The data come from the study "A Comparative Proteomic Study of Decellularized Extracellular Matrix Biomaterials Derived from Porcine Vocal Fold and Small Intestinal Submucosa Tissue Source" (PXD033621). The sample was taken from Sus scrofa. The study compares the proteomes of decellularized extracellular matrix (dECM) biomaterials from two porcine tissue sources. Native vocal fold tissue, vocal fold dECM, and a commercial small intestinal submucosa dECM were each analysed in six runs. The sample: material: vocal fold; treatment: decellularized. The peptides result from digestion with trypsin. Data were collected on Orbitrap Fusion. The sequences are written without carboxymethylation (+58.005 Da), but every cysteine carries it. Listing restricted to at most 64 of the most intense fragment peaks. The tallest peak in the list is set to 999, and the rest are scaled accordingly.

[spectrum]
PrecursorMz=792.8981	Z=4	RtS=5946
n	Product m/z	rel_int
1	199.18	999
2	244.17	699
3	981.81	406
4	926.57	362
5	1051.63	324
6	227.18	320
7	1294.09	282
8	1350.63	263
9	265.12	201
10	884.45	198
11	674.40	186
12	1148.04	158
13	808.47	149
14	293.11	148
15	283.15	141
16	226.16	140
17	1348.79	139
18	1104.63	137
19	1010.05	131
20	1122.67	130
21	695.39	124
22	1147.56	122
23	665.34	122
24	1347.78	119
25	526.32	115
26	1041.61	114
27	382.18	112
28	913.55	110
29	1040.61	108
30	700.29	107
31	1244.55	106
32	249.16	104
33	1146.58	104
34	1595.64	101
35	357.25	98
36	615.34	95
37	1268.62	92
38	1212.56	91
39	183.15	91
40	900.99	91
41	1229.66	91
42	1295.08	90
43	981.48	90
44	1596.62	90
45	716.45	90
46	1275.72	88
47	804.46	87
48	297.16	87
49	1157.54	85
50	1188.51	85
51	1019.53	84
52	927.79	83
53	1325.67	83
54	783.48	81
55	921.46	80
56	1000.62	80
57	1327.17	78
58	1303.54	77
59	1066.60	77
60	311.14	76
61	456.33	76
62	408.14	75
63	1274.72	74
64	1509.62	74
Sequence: IIYEDDQCLAFHDISPQAPTHFLVIPK
Reliability: strong
Alternatives: -
Mods: only the fixed ones
Precursor error: -0.2 ppm
Explained intensity: 41%
Cleavages seen: 9 of 26
Fragment ions:
244.17 → y2 +PK
357.25 → y3 +I
456.33 → y4 +V
1051.63 → y9
526.32 → y9^2
1122.67 → y10 +A
1347.78 → y12 +PQ
674.40 → y12^2
1146.58 → y20^2
1325.67 → y23^2 +DDQ
981.48 → y25^3 +YE
227.18 → b2 +II
226.16 → y2-18
199.18 → a2
297.16 → int(PQA)
408.14 → int(YED)
695.39 → int(PTHFLV)
1348.79 → y12 M+1